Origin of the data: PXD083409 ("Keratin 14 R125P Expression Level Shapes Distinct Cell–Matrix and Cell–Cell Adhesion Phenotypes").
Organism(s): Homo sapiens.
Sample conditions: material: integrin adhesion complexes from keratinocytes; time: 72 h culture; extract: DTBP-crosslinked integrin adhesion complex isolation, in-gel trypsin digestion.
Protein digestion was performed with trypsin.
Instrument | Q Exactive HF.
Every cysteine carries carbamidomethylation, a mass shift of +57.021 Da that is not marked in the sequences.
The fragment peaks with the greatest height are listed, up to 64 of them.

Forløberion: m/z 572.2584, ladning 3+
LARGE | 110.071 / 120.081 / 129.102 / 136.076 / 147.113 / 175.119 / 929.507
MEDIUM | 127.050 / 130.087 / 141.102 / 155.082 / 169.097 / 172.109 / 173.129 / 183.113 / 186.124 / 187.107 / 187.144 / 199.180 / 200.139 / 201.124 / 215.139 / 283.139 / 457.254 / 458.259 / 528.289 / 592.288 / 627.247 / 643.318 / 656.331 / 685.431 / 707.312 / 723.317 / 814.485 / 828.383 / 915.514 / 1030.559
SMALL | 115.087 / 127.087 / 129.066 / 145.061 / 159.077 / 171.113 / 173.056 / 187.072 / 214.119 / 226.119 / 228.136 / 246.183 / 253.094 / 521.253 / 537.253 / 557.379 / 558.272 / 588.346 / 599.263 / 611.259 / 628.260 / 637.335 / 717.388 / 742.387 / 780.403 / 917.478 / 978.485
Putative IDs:
- DW[Dioxidation]HGVPGQVDAAM[Oxidation]AGR	0.35
- anything else	0.65
Measured neutral mass: 1713.753 Da
Marked peaks: 110.071 = imm. H, 175.119 = y1, 457.254 = y5-CH4SO, 521.253 = y5, 528.289 = y6-CH4SO, 592.288 = y6, 627.247 = b5, 643.318 = y7-CH4SO, 707.312 = y7, 742.387 = y8-CH4SO